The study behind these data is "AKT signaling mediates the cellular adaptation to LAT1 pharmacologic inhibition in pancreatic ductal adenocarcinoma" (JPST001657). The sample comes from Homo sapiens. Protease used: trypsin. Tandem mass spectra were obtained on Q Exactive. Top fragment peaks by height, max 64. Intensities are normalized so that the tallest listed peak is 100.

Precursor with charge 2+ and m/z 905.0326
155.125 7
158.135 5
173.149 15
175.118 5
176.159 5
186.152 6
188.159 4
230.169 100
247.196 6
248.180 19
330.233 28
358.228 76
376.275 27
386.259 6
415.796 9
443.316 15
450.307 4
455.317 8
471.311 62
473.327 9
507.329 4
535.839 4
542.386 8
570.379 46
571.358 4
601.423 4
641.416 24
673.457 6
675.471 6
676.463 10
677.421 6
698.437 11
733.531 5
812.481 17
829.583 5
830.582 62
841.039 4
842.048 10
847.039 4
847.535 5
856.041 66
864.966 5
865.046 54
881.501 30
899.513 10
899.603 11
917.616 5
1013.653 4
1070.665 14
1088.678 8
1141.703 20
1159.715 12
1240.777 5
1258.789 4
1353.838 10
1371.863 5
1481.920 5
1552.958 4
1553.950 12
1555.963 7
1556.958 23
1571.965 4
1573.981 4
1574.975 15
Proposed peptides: {"(tmt)-QLVAGNS(ph)PK(tmt)K(tmt)": 0.99}
Precursor mass error: -1.3 ppm
From protein: Ribosomal RNA processing protein 36 homolog (RRP36, Q96EU6)
Location: 67-76
Organism: Homo sapiens
Observed mass: 1808.051 Da
Residues whose order the peaks leave open: none
What each peak is:
mz,ion
230.169,intact tag
330.233,a1
358.228,b1
376.275,y1
443.316,a2
455.317,internal PK(tmt)
471.311,b2
507.329,y5-H3PO4 2+
535.839,y6-H3PO4 2+
542.386,a3
570.379,b3
571.358,y7-H3PO4 2+
641.416,b4
698.437,b5
733.531,y2
812.481,b6
830.582,y3
856.041,p-H3PO4 2+
881.501,b7-H3PO4
899.603,y4-H3PO4
1013.653,y5-H3PO4
1070.665,y6-H3PO4
1141.703,y7-H3PO4
1240.777,y8-H3PO4